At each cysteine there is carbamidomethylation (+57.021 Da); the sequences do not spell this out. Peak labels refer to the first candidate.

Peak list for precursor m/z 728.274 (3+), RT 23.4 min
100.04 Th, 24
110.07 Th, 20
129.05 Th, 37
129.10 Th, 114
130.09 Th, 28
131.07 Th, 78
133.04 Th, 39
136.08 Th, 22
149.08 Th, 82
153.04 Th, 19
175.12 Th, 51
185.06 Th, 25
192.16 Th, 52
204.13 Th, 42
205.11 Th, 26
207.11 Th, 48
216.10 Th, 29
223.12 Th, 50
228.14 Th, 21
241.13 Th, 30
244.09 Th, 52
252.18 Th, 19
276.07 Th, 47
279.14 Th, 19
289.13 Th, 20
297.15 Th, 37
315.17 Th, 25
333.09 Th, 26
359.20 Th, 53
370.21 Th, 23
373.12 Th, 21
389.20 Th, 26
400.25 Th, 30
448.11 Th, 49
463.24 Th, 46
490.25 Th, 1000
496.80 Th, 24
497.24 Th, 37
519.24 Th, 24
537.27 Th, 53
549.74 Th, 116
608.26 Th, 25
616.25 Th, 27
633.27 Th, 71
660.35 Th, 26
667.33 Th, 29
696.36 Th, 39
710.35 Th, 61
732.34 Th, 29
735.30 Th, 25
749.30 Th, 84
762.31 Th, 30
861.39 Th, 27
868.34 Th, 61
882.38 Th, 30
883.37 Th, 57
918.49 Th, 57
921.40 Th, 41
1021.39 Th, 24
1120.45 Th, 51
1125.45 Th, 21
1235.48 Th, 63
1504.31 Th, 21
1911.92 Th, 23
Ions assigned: {"a1": 133.04, "y1": 175.12, "b2": 276.07, "b3": 333.09, "y3": 359.20, "b4": 448.11, "y4": 519.24, "y5-NH3": 616.25, "y5": 633.27, "y6": 732.34, "y13++": 762.31, "y7": 861.39, "y15++": 868.34, "y10": 1120.45, "y11": 1235.48}
Plausible peptides:
1. CDGDPDCKDGSDEVNCPSR | confident, 99%
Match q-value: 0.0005 | Protein: Very low-density lipoprotein receptor (VLDLR, P98155) | Residues: 258-276 | Protein's organism: Homo sapiens | Neutral mass: 2181.800 Da | Order not shown by the fragments: C1-D2, P5-D6, C7-K8, G10-D12, P17-S18

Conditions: The sample is from Homo sapiens. Sample details: material: cultured cells incubated with human plasma; treatment: human plasma and biotin (TurboID proximity labeling); extract: streptavidin pull-down of biotinylated proteins. The protease used was trypsin. Measured on Q Exactive (HCD).